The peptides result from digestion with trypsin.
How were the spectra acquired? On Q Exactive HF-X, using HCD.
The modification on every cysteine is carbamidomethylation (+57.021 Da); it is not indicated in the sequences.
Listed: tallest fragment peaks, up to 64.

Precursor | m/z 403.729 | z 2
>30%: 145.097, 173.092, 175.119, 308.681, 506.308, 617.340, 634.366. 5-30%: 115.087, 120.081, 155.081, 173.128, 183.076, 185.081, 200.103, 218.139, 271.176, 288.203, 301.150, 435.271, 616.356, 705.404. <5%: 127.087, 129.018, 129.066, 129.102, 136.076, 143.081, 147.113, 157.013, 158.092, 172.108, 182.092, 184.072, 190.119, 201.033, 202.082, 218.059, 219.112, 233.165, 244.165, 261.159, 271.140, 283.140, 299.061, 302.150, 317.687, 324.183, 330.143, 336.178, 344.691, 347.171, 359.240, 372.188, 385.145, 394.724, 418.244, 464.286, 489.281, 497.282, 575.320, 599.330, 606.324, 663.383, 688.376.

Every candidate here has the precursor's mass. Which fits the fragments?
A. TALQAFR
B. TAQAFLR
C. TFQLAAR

Best fit: B
Matched b and y ions stand at 5 for A, 10 for B and 2 for C.

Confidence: very strong, 99%
Assigned peaks: y1 at 175.119; y2 at 288.203; y3 at 435.271; y4 at 506.308; y5 at 634.366; y5^2 at 317.687; y6 at 705.404; b2 at 173.092; b3 at 301.150; b4 at 372.188; y1-17 at 158.092; y2-17 at 271.176; y3-17 at 418.244; y4-17 at 489.281; y5-17 at 617.340; y6-17 at 688.376; y6-17^2 at 344.691; b2-18 at 155.081; b3-18 at 283.140; a2 at 145.097; p-18^2 at 394.724; internal AQ-28 at 172.108; internal AQ at 200.103; internal AF at 219.112; internal FL-28 at 233.165; internal FL at 261.159; internal AQA at 271.140; internal QAF at 347.171; imm F at 120.081